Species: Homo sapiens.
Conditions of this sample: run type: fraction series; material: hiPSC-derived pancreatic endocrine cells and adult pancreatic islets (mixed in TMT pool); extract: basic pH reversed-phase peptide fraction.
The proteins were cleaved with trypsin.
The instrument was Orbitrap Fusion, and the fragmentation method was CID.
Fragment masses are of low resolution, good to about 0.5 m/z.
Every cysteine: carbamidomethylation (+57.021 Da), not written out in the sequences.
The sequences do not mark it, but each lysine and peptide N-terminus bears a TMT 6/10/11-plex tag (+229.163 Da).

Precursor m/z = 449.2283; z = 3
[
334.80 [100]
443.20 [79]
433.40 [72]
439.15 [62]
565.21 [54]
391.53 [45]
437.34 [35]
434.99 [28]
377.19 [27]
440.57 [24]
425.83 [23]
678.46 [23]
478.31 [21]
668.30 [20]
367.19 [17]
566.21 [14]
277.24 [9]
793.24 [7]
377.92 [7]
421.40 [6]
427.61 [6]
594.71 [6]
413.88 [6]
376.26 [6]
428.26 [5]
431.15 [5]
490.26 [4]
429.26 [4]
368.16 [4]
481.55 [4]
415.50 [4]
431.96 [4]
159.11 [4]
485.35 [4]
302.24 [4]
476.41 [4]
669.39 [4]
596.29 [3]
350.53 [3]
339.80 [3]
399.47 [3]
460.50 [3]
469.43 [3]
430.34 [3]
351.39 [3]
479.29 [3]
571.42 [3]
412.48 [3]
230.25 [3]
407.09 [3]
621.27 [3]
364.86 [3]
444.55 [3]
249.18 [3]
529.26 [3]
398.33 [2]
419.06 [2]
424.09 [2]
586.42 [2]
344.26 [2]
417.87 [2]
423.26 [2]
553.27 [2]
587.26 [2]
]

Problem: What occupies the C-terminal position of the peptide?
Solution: R, arginine.

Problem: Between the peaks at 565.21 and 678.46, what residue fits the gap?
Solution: The spacing comes out at 113.25. That corresponds to leucine or isoleucine (L/I), residue mass 113.08.

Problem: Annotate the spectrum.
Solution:
565.21  y5
678.46  y6
793.24  y7
367.19  b1
553.27  b2
277.24  b2^2
668.30  b3
334.80  b3^2
391.53  b4^2
434.99  b5^2
425.83  b5-H2O^2
478.31  y4 or b6^2
443.20  precursor-H2O^3
159.11  imm. W
368.16  b1 isotope
566.21  y5 isotope
669.39  b3 isotope

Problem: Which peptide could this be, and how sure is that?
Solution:
1. HWDISSSER (confident)

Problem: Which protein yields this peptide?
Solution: tRNA-dihydrouridine(47) synthase [NAD(P)(+)]-like (DUS3L, Q96G46), residues 538 to 546.

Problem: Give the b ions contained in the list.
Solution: b1, b2, b3, b4 and b5.

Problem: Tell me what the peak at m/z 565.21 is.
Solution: That peak, m/z 565.21, is y5: the last 5 residues (SSSER), charge 1+.

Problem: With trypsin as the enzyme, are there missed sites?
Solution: The peptide contains none.